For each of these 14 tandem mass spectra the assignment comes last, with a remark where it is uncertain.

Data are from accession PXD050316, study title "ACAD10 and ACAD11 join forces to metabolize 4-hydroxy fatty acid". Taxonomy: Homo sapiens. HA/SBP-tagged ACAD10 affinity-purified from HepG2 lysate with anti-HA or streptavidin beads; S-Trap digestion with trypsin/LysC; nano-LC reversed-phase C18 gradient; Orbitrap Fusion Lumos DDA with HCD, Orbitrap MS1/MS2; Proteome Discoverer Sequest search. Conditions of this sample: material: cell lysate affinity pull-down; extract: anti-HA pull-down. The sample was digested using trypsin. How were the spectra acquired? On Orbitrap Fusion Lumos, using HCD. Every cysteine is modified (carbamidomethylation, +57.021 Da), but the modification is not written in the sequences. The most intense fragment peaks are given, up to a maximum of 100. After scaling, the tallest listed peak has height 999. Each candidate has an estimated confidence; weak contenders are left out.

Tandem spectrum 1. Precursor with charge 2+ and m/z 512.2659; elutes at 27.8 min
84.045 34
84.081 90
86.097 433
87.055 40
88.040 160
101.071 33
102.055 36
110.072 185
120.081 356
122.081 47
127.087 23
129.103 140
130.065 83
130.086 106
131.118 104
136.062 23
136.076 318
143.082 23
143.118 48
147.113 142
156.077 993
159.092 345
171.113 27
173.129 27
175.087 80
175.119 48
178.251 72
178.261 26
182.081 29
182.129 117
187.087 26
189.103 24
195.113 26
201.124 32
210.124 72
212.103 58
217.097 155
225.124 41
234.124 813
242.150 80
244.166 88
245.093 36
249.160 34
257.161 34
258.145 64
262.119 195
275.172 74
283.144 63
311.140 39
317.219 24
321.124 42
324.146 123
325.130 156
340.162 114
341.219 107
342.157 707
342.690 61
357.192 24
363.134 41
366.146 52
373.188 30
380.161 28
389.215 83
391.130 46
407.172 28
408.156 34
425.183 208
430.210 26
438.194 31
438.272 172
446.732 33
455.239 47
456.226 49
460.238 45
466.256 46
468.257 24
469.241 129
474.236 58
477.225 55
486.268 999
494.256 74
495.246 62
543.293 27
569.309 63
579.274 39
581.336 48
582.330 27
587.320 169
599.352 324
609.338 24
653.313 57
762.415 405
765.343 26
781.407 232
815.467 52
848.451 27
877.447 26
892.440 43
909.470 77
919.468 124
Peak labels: 147.113 [y1] | 275.172 [y2] | 389.215 [y3] | 486.268 [y4] | 599.352 [y5] | 762.415 [y6] | 262.119 [b2] | 425.183 [b3] | 129.103 [y1-H2O] | 130.086 [y1-NH3] | 257.161 [y2-H2O] | 258.145 [y2-NH3] | 468.257 [y4-H2O] | 469.241 [y4-NH3] | 582.330 [y5-NH3] | 446.732 [y7-NH3²⁺] | 245.093 [b2-NH3] | 407.172 [b3-H2O] | 408.156 [b3-NH3] | 87.055 [a1] | 234.124 [a2] | 212.103 [internal PN] | 283.144 [internal FY-CO] | 311.140 [internal FY] | 340.162 [internal PNQ] | 84.045 [immonium Q-NH3] | 84.081 [immonium K-NH3] | 86.097 [immonium L/I] | 101.071 [immonium Q] | 120.081 [immonium F] | 136.076 [immonium Y]
Proposed peptides:
- NFYLPNQK (prob. 99%)
Molecular formula: C48H70N12O13
Intensity explained: 47%
Protein match: Acyl-CoA dehydrogenase family member 10 (ACAD10, Q6JQN1)

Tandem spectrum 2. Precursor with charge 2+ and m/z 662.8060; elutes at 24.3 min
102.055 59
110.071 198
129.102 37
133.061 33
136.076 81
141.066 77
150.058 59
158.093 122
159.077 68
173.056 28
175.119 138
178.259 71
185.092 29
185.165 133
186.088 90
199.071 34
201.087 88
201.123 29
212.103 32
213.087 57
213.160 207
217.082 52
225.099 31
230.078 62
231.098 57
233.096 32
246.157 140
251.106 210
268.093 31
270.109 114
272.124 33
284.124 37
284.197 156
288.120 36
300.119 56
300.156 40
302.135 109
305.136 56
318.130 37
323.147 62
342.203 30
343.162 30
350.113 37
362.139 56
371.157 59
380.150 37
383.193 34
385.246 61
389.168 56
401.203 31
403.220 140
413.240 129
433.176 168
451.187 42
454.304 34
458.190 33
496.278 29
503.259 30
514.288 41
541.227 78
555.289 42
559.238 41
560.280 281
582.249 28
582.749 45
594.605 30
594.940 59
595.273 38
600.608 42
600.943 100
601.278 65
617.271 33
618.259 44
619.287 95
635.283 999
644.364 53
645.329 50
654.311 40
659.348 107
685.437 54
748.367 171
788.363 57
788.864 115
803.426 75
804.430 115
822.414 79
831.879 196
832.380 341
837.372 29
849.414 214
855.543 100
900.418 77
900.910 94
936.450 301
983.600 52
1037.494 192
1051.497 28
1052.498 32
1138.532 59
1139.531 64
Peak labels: 175.119 [y1] | 635.283 [y5] | 748.367 [y6] | 849.414 [y7] | 936.450 [y8] | 1037.494 [y9] | 159.077 [b2] | 288.120 [b3] | 389.168 [b4] | 158.093 [y1-NH3] | 617.271 [y5-H2O] | 618.259 [y5-NH3] | 832.380 [y7-NH3] | 141.066 [b2-H2O] | 270.109 [b3-H2O] | 371.157 [b4-H2O] | 458.190 [b5-H2O] | 559.238 [b6-H2O] | 300.119 [internal SET-H2O] | 318.130 [internal SET] | 403.220 [internal TSTI] | 102.055 [immonium E]
Proposed peptides:
- ASETSTIPAM(+31.99)ER (prob. 85%)
- something unlisted (prob. 15%)
Molecular formula: C52H89N15O23S
Intensity explained: 38%
Protein match: Acyl-CoA dehydrogenase family member 10 (ACAD10, Q6JQN1)

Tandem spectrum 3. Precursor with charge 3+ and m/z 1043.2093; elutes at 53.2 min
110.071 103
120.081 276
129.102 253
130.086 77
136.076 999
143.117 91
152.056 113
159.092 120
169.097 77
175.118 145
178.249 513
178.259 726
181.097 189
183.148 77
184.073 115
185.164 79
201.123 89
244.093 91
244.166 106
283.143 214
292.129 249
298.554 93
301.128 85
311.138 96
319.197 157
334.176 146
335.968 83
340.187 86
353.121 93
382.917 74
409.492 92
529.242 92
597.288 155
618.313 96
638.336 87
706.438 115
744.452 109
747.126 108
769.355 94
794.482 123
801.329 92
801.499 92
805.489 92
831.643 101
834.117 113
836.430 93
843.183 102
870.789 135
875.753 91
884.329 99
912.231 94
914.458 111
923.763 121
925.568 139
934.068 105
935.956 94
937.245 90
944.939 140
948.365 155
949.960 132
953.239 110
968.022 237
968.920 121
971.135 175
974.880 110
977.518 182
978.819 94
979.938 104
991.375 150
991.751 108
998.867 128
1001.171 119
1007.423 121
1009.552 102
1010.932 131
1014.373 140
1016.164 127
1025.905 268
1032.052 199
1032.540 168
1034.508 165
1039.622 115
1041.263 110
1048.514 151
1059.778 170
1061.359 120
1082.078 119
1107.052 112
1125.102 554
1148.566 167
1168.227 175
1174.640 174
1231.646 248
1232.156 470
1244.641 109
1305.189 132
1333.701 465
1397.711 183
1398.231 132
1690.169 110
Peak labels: nothing assigned
Proposed peptides: no confident match

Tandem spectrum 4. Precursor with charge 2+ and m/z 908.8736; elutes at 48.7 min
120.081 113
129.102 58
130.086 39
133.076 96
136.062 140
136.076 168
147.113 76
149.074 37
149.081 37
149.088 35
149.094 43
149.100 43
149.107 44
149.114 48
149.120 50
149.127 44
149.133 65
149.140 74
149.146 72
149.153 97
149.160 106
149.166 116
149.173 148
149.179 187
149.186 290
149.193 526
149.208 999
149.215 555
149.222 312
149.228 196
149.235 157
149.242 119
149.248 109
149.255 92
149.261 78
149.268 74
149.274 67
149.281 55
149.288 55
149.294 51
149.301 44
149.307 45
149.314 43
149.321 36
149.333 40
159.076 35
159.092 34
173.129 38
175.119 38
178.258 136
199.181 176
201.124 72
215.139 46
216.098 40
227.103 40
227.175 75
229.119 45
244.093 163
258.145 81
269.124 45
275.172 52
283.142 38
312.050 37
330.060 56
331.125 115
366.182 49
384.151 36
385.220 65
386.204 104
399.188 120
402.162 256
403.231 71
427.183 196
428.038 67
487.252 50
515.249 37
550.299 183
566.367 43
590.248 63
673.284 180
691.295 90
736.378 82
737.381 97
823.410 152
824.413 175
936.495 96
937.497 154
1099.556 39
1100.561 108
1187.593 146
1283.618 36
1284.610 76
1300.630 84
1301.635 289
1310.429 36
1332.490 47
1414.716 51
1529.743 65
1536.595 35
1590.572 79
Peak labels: nothing assigned
Proposed peptides: none found

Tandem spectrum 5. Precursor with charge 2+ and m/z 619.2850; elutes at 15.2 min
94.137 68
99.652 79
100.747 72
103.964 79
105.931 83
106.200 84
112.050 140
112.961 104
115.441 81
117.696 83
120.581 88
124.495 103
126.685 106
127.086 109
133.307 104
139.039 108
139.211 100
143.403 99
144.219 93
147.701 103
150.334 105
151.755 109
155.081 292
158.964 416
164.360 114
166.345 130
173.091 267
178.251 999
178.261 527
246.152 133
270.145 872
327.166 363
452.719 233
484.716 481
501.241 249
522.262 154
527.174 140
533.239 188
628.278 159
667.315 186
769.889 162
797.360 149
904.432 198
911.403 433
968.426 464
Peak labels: nothing assigned
Proposed peptides: unknown

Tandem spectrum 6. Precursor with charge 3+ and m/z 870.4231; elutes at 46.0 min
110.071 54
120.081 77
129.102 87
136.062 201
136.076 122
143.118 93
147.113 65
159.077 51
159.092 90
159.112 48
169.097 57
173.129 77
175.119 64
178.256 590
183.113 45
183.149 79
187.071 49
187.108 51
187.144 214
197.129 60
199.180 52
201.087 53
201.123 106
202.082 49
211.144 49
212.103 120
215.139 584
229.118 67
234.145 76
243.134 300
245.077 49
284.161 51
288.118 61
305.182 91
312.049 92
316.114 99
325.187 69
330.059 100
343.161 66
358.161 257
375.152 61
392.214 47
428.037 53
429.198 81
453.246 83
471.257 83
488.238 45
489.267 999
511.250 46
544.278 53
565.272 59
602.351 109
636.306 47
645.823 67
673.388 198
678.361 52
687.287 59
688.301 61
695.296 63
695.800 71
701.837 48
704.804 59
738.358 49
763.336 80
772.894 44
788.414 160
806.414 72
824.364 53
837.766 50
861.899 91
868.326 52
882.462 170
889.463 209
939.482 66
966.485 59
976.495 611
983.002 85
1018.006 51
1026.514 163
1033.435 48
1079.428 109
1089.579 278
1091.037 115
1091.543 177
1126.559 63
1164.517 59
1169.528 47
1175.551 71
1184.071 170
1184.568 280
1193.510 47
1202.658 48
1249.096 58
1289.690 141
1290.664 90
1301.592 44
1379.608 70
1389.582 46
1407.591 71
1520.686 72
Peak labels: nothing assigned
Proposed peptides: no reliable match

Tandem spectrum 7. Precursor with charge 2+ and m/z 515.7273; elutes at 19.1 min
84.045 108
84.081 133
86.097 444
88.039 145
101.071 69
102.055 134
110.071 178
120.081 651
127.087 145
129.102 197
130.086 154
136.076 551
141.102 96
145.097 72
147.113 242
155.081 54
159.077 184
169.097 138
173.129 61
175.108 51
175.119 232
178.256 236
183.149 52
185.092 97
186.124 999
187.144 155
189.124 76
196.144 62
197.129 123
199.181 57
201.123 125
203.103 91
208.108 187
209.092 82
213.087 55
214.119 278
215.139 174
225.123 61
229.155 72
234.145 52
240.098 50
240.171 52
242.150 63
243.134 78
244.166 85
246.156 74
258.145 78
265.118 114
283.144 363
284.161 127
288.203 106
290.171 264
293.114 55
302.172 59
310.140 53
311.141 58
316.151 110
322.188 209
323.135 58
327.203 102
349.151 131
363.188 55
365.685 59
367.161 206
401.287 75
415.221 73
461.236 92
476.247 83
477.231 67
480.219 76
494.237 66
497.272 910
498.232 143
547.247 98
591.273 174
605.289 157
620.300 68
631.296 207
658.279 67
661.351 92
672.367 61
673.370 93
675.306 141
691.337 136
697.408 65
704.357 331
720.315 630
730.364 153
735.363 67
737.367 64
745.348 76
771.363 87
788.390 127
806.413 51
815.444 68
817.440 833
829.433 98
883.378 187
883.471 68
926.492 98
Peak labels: 175.119 [y1] | 246.156 [y2] | 476.247 [y4] | 605.289 [y5] | 720.315 [y6] | 883.378 [y7] | 311.141 [b2] | 283.144 [a2] | 84.045 [immonium E-H2O] | 88.039 [immonium D] | 102.055 [immonium E] | 120.081 [immonium F] | 136.076 [immonium Y]
Proposed peptides:
- FYDETEAR (prob. 90%)
Molecular formula: C45H63N11O17
Intensity explained: 22%
Protein match: 18S rRNA (guanine-N(7))-methyltransferase (BUD23, O43709)

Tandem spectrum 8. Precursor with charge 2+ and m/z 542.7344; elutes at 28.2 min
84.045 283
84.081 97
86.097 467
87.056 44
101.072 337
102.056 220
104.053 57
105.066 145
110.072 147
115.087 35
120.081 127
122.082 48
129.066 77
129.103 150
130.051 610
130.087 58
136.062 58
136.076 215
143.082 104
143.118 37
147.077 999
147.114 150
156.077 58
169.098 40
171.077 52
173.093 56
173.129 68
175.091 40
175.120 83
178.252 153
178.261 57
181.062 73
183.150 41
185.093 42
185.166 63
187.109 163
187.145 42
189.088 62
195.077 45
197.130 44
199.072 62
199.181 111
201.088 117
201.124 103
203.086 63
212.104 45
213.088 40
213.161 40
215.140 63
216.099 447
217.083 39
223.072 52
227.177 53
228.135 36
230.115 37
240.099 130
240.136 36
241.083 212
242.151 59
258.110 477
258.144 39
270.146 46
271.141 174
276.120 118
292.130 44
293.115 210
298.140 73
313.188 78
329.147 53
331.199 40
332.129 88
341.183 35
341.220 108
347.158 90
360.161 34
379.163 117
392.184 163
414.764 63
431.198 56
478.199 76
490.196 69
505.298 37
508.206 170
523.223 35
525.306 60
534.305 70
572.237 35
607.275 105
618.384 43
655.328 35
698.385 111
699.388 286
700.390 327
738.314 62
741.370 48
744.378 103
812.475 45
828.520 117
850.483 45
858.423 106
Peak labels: 147.077 [y1] | 276.120 [y2] | 347.158 [y3] | 478.199 [y4] | 216.099 [b2] | 379.163 [b3] | 508.206 [b4] | 607.275 [b5] | 738.314 [b6] | 129.066 [y1-H2O] | 130.051 [y1-NH3] | 258.110 [y2-H2O] | 329.147 [y3-H2O] | 199.072 [b2-NH3] | 490.196 [b4-H2O] | 332.129 [internal MAE] | 360.161 [internal EVM] | 392.184 [internal YEV] | 431.198 [internal EVMA] | 523.223 [internal YEVM] | 84.045 [immonium E-H2O] | 101.072 [immonium Q] | 102.056 [immonium E] | 104.053 [immonium M] | 136.076 [immonium Y]
Proposed peptides:
- SQYEVMAEQ (prob. 99%)
Molecular formula: C45H69N11O18S
Intensity explained: 44%
Protein match: Keratin, type I cytoskeletal 19 (KRT19, P08727)

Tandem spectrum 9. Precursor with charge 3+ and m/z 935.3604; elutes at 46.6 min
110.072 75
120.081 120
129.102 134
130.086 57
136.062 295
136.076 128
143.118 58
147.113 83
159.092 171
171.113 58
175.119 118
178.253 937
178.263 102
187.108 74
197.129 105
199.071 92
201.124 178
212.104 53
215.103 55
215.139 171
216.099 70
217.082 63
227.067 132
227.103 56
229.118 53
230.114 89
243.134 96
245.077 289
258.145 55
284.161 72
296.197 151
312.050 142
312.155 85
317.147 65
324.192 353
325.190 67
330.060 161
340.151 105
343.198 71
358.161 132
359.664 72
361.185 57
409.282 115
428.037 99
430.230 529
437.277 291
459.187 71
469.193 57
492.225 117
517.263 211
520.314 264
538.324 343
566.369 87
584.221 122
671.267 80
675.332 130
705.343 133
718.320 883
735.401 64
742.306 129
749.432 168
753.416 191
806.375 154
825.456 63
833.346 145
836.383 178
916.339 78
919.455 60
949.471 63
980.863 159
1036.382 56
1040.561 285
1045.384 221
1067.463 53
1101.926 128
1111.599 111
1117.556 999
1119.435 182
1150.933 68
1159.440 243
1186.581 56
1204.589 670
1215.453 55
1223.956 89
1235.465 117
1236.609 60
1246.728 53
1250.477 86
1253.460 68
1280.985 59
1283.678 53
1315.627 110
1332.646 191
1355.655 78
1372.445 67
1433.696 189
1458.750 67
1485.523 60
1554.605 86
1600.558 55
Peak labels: 175.119 [y1] | 361.185 [y3] | 492.225 [y4] | 718.320 [y6] | 359.664 [y6²⁺] | 833.346 [y7] | 1119.435 [y10] | 1250.477 [y11] | 916.339 [y16²⁺] | 980.863 [y17²⁺] | 1045.384 [y18²⁺] | 1101.926 [y19²⁺] | 1159.440 [y20²⁺] | 1223.956 [y21²⁺] | 245.077 [b2] | 358.161 [b3] | 1253.460 [b10] | 1554.605 [b13] | 1036.382 [y18-H2O²⁺] | 1150.933 [y20-NH3²⁺] | 1215.453 [y21-NH3²⁺] | 227.067 [b2-H2O] | 340.151 [b3-H2O] | 469.193 [b4-H2O] | 584.221 [b5-H2O] | 1235.465 [b10-H2O] | 217.082 [a2]
Proposed peptides:
- EDLEDLEEEEVSDMGNDDPEMGER with a sodium ion in place of a proton (+21.982 Da) (unlocalised) (prob. 90%)
Protein match: U3 small nucleolar ribonucleoprotein protein MPP10 (MPHOSPH10, O00566)

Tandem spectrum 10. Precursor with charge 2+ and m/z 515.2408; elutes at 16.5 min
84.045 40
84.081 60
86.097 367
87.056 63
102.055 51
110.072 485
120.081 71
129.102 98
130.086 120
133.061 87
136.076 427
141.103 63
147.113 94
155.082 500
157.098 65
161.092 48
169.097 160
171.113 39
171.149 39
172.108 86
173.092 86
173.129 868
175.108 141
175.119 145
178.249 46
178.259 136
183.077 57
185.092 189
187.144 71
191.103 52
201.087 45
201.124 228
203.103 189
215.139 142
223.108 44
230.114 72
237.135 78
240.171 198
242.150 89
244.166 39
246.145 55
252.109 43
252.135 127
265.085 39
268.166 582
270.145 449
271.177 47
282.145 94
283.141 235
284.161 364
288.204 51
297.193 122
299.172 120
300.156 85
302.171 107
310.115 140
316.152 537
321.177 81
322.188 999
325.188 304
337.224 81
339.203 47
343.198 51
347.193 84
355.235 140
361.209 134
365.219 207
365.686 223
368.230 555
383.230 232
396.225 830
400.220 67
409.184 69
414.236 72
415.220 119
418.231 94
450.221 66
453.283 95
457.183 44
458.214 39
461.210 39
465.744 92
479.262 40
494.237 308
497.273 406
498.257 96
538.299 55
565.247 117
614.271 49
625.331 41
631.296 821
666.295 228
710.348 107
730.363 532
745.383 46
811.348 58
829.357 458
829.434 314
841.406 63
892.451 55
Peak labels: 147.113 [y1] | 321.177 [y3] | 450.221 [y4] | 565.247 [y5] | 666.295 [y6] | 829.357 [y7] | 201.124 [b2] | 129.102 [y1-H2O] | 130.086 [y1-NH3] | 811.348 [y7-H2O] | 173.129 [a2] | 84.045 [immonium E-H2O] | 84.081 [immonium K-NH3] | 86.097 [immonium L/I] | 102.055 [immonium E] | 136.076 [immonium Y]
Proposed peptides:
- SLYTDESSK (prob. 90%)
Molecular formula: C43H68N10O19
Intensity explained: 19%
Protein match: Nucleolar and spindle-associated protein 1 (NUSAP1, Q9BXS6)

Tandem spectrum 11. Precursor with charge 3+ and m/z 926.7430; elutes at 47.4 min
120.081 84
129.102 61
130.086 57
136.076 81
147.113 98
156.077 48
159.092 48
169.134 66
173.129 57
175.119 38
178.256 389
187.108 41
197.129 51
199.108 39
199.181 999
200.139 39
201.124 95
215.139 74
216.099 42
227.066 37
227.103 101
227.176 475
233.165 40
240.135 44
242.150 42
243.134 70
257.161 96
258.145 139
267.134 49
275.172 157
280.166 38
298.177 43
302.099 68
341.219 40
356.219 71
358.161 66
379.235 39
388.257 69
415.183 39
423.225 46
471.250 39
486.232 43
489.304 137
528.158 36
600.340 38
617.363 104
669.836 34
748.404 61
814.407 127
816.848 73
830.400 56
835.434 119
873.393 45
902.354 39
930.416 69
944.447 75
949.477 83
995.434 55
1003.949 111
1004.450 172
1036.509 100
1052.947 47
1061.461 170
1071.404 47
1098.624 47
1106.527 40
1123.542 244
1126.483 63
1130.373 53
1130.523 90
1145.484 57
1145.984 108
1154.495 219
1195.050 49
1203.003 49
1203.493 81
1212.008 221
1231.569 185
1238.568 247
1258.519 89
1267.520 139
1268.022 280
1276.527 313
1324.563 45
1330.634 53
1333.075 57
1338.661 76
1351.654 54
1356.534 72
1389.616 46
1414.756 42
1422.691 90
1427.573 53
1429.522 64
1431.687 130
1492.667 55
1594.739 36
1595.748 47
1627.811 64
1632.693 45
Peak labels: 147.113 [y1] | 275.172 [y2] | 388.257 [y3] | 489.304 [y4] | 617.363 [y5] | 748.404 [y6] | 835.434 [y7] | 949.477 [y8] | 1036.509 [y9] | 1123.542 [y10] | 1238.568 [y11] | 1351.654 [y12] | 1422.691 [y13] | 1632.693 [y15] | 816.848 [y15²⁺] | 873.393 [y16²⁺] | 930.416 [y17²⁺] | 1003.949 [y18²⁺] | 1061.461 [y19²⁺] | 1154.495 [y21²⁺] | 1212.008 [y22²⁺] | 1276.527 [y23²⁺] | 1333.075 [y24²⁺] | 227.176 [b2] | 356.219 [b3] | 471.250 [b4] | 1356.534 [b12] | 1427.573 [b13] | 129.102 [y1-H2O] | 130.086 [y1-NH3] | 257.161 [y2-H2O] | 258.145 [y2-NH3] | 600.340 [y5-NH3] | 995.434 [y18-NH3²⁺] | 1052.947 [y19-NH3²⁺] | 1145.484 [y21-H2O²⁺] | 1145.984 [y21-NH3²⁺] | 1203.003 [y22-H2O²⁺] | 1203.493 [y22-NH3²⁺] | 1267.520 [y23-H2O²⁺] | 1268.022 [y23-NH3²⁺] | 1324.563 [y24-NH3²⁺] | 199.181 [a2] | 1389.616 [p²⁺] | 197.129 [internal TI-H2O] | 215.139 [internal TI] | 242.150 [internal IQ] | 243.134 [internal LE] | 302.099 [internal EDG] | 358.161 [internal LED] | 415.183 [internal LEDG] | 120.081 [immonium F] | 1004.450 [y18²⁺ 13C]
Proposed peptides:
- LLEDGEDFNLGDALDSSNSMQTIQK, carrying a potassium ion in place of a proton (+37.956 Da) at an undetermined site (prob. 90%)
Protein match: Keratin, type I cytoskeletal 18 (KRT18, P05783)

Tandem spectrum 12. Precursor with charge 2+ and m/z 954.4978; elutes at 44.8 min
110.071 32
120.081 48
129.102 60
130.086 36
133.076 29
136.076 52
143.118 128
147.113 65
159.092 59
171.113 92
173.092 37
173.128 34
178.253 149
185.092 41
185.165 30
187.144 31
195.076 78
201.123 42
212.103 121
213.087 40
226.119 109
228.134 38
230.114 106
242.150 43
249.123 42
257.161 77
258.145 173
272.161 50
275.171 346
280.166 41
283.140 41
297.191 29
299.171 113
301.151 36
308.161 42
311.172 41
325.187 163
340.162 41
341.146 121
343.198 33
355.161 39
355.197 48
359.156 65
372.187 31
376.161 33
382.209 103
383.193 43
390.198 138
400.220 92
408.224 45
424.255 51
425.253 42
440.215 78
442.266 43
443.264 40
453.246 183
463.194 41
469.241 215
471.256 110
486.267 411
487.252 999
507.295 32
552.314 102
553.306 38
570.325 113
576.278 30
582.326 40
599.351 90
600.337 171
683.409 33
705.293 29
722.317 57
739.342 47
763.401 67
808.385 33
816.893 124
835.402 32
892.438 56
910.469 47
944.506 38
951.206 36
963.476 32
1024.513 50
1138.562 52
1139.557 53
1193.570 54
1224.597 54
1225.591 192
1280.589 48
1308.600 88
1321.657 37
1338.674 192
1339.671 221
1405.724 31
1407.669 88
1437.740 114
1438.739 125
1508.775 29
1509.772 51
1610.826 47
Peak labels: 147.113 [y1] | 275.171 [y2] | 390.198 [y3] | 487.252 [y4] | 600.337 [y5] | 763.401 [y6] | 910.469 [y7] | 1024.513 [y8] | 1138.562 [y9] | 1225.591 [y10] | 1338.674 [y11] | 1437.740 [y12] | 1508.775 [y13] | 171.113 [b2] | 299.171 [b3] | 400.220 [b4] | 471.256 [b5] | 570.325 [b6] | 683.409 [b7] | 129.102 [y1-H2O] | 130.086 [y1-NH3] | 257.161 [y2-H2O] | 258.145 [y2-NH3] | 372.187 [y3-H2O] | 469.241 [y4-H2O] | 382.209 [b4-H2O] | 383.193 [b4-NH3] | 453.246 [b5-H2O] | 552.314 [b6-H2O] | 143.118 [a2] | 443.264 [a5] | 173.092 [internal TA] | 173.128 [internal LS-CO] | 185.092 [internal PN(+0.98)-CO] | 201.123 [internal LS] | 212.103 [internal QT-H2O] | 213.087 [internal PN(+0.98)] | 230.114 [internal QT] | 242.150 [internal LQ] | 272.161 [internal TAV] | 283.140 [internal QTA-H2O] | 301.151 [internal QTA] | 325.187 [internal LQT-H2O] | 341.146 [internal PN(+0.98)Q] | 343.198 [internal LQT] | 376.161 [internal NNF] | 463.194 [internal SNNF] | 120.081 [immonium F] | 136.076 [immonium Y] | 1139.557 [y9 13C] | 1339.671 [y11 13C] | 1438.739 [y12 13C] | 1509.772 [y13 13C]
Proposed peptides:
- GLQTAVLSNNFYLPN(+0.98)QK (prob. 99%)
Molecular formula: C86H134N22O27
Intensity explained: 67%
Protein match: Acyl-CoA dehydrogenase family member 10 (ACAD10, Q6JQN1)

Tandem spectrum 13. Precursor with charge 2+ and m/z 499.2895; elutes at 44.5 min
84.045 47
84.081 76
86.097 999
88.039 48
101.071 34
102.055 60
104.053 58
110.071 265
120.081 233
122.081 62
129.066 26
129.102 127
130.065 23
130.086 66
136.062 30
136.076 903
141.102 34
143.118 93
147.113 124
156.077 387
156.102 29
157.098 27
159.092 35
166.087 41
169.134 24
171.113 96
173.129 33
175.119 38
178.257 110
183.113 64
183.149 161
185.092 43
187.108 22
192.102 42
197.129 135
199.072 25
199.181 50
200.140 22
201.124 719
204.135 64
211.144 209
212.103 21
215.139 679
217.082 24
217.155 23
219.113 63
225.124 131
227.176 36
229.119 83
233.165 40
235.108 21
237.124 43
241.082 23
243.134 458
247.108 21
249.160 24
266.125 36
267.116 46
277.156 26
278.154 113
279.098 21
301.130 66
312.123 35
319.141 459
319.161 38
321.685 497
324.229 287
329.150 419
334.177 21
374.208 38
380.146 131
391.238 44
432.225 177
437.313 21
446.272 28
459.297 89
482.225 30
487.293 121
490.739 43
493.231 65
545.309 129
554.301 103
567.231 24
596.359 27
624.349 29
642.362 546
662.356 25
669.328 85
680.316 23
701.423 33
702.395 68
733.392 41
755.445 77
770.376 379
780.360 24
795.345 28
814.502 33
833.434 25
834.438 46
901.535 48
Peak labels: 156.077 [y1] | 319.141 [y2] | 432.225 [y3] | 545.309 [y4] | 642.362 [y5] | 321.685 [y5²⁺] | 755.445 [y6] | 243.134 [b2] | 301.130 [y2-H2O] | 225.124 [b2-H2O] | 102.055 [a1] | 215.139 [a2] | 183.149 [internal LP-CO] | 199.181 [internal LL-CO] | 211.144 [internal LP] | 227.176 [internal LL] | 249.160 [internal IY-CO] | 277.156 [internal IY] | 324.229 [internal LLP] | 437.313 [internal LLPL] | 487.293 [internal PLIY] | 84.045 [immonium E-H2O] | 86.097 [immonium L/I] | 110.071 [immonium H] | 136.076 [immonium Y]
Proposed peptides:
- ELLPLIYH (prob. 99%)
Molecular formula: C49H76N10O12
Intensity explained: 57%
Protein match: Treacle protein (TCOF1, Q13428)

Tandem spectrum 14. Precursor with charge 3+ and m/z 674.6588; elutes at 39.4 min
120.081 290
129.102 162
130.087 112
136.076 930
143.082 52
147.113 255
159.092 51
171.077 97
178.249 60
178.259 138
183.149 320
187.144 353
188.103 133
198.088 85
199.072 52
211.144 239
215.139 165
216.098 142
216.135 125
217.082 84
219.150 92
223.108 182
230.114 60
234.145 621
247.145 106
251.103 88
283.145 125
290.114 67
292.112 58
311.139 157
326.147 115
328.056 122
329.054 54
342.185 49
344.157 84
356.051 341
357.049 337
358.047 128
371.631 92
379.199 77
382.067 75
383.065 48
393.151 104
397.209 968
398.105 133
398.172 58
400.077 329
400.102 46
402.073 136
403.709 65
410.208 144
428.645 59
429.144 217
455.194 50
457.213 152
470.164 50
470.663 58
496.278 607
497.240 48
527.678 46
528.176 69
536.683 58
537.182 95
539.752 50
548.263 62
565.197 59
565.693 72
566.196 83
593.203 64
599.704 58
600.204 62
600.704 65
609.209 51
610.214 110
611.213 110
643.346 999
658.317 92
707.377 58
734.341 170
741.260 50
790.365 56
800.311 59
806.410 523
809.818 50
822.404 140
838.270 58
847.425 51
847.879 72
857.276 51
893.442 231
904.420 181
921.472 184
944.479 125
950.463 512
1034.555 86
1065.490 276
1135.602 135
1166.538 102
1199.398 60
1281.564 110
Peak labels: nothing assigned
Proposed peptides: none found